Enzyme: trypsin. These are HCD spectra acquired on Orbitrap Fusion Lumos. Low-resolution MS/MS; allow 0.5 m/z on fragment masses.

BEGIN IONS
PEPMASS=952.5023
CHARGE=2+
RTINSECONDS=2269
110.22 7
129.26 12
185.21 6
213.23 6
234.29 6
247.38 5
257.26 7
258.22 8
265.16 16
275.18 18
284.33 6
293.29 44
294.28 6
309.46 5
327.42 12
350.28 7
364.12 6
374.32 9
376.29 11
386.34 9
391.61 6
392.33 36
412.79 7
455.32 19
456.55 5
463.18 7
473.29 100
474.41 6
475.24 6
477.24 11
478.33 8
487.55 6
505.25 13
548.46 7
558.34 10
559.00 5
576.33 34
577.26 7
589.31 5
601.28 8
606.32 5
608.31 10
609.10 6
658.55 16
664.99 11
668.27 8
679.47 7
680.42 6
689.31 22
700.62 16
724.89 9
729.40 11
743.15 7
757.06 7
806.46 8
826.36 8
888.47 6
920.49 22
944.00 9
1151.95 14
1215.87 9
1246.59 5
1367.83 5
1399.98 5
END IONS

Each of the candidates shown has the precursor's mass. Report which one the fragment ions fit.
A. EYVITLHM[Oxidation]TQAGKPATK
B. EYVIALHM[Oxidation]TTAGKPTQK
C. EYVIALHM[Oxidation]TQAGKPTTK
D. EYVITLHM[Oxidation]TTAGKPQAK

It's B: EYVIALHM[Oxidation]TTAGKPTQK. The matched b and y ions number 11 for A, 22 for B, 16 for C and 9 for D.

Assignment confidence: 99%
Annotated peaks:
| m/z | ion |
|---|---|
| 110.22 | immonium H |
| 257.26 | y2-18 |
| 258.22 | y2-17 |
| 265.16 | a2 |
| 275.18 | y2 or b2-18 |
| 293.29 | b2 |
| 364.12 | a3 |
| 374.32 | b3-18 |
| 376.29 | y3 |
| 392.33 | b3 |
| 455.32 | y4-18 |
| 473.29 | y4 |
| 474.41 | y4 isotope |
| 477.24 | a4 |
| 505.25 | b4 |
| 548.46 | a5 |
| 558.34 | b5-18 |
| 576.33 | b5 |
| 577.26 | b5 isotope |
| 601.28 | y5 |
| 608.31 | y11^2+ |
| 658.55 | y6 |
| 664.99 | y12^2+ |
| 689.31 | b6 |
| 700.62 | y13^2+ |
| 729.40 | y7 |
| 757.06 | y14^2+ |
| 806.46 | y15^2+ or b15-18^2+ |
| 826.36 | b7 |
| 1215.87 | y11 |
| 1246.59 | b11 |